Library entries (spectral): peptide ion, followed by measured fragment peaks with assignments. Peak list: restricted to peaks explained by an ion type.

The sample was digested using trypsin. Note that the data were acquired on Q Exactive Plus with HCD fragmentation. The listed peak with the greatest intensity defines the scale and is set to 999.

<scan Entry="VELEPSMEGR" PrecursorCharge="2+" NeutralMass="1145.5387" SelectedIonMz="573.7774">
<ms2>
  <peak m_z="918.435" rel="205" ion="y8"/>
  <peak m_z="805.345" rel="85" ion="y7"/>
  <peak m_z="676.306" rel="734" ion="y6"/>
  <peak m_z="659.282" rel="32" ion="y6-NH3"/>
  <peak m_z="579.253" rel="69" ion="y5"/>
  <peak m_z="492.220" rel="22" ion="y4"/>
  <peak m_z="342.202" rel="110" ion="b3"/>
  <peak m_z="338.657" rel="31" ion="y6 2+"/>
  <peak m_z="243.133" rel="209" ion="int(EL)"/>
  <peak m_z="232.140" rel="201" ion="y2"/>
  <peak m_z="229.118" rel="999" ion="b2"/>
  <peak m_z="225.122" rel="70" ion="int(EL-H2O)"/>
  <peak m_z="215.138" rel="189" ion="int(EL-CO)"/>
  <peak m_z="201.123" rel="705" ion="a2"/>
  <peak m_z="187.070" rel="104" ion="int(EG)"/>
  <peak m_z="185.092" rel="26" ion="int(PS)"/>
  <peak m_z="175.119" rel="306" ion="y1"/>
  <peak m_z="159.076" rel="98" ion="int(EG-CO)"/>
  <peak m_z="158.092" rel="115" ion="y1-NH3"/>
  <peak m_z="157.096" rel="43" ion="int(PS-CO)"/>
  <peak m_z="112.087" rel="26" ion="immonium R-NH3"/>
  <peak m_z="104.053" rel="31" ion="immonium M"/>
  <peak m_z="102.055" rel="250" ion="immonium E"/>
  <peak m_z="86.097" rel="859" ion="immonium L/I"/>
  <peak m_z="84.045" rel="258" ion="immonium E-H2O"/>
</ms2>
</scan>
Estimated probability: 99%

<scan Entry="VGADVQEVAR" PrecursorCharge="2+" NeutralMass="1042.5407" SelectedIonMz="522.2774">
<ms2>
  <peak m_z="944.473" rel="212" ion="y9"/>
  <peak m_z="887.455" rel="46" ion="y8"/>
  <peak m_z="816.417" rel="89" ion="y7"/>
  <peak m_z="701.390" rel="172" ion="y6"/>
  <peak m_z="602.326" rel="300" ion="y5"/>
  <peak m_z="474.269" rel="57" ion="y4"/>
  <peak m_z="345.225" rel="150" ion="y3"/>
  <peak m_z="343.161" rel="199" ion="b4"/>
  <peak m_z="315.165" rel="41" ion="a4"/>
  <peak m_z="246.156" rel="90" ion="y2"/>
  <peak m_z="244.094" rel="265" ion="int(GAD)"/>
  <peak m_z="228.134" rel="205" ion="b3"/>
  <peak m_z="200.139" rel="76" ion="a3"/>
  <peak m_z="175.119" rel="744" ion="y1"/>
  <peak m_z="158.092" rel="47" ion="y1-NH3"/>
  <peak m_z="157.097" rel="999" ion="b2"/>
  <peak m_z="129.102" rel="867" ion="a2"/>
  <peak m_z="112.087" rel="68" ion="immonium R-NH3"/>
  <peak m_z="102.055" rel="176" ion="immonium E"/>
  <peak m_z="101.071" rel="370" ion="immonium Q"/>
  <peak m_z="88.040" rel="77" ion="immonium D"/>
  <peak m_z="84.045" rel="490" ion="immonium E-H2O"/>
</ms2>
</scan>
Estimated probability: 99%